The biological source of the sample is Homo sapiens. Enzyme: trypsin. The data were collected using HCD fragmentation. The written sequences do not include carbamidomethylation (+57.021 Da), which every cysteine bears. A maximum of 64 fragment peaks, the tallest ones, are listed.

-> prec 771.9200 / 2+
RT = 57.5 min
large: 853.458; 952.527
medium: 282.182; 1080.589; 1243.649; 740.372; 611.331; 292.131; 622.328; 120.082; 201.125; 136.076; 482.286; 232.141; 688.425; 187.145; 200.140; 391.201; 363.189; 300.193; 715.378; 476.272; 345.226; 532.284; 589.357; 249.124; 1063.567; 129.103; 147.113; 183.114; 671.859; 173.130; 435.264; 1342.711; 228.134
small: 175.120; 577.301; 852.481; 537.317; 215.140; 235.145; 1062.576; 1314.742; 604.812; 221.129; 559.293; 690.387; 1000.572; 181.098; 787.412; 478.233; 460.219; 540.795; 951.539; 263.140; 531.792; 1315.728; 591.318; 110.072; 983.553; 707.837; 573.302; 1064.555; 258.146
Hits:
1. ISVYQVLQ[Deamidated]EHLGR	99%
Modifications: deamidation on Q8
Calculated mass: 1541.8202 Da
Mass error: +3.4 ppm
Intensity explained: 73%
Protein's organism: Homo sapiens
Neutral mass: 1541.825 Da
Interpreted peaks:
y7: 853.458
y8: 952.527
b3-H2O: 282.182
y9: 1080.589
y10: 1243.649
y6: 740.372
y5: 611.331
int. YQ: 292.131
y10(2+): 622.328
b2: 201.125
Imm-Y: 136.076
y4: 482.286
y2: 232.141
int. QV-CO: 200.140
int. VYQ: 391.201
b3: 300.193
y12(2+): 715.378
y3: 345.226
y9-NH3(2+): 532.284
y9-NH3: 1063.567
b2-H2O: 183.114
y11(2+): 671.859
a2: 173.130
y11: 1342.711
int. QV: 228.134
y1: 175.120
int. VY-CO: 235.145
y9-H2O: 1062.576
b6: 690.387
int. SVYQ: 478.233
y9(2+): 540.795
int. VY: 263.140
y9-H2O(2+): 531.792
b5: 591.318
Imm-H: 110.072
b5-H2O: 573.302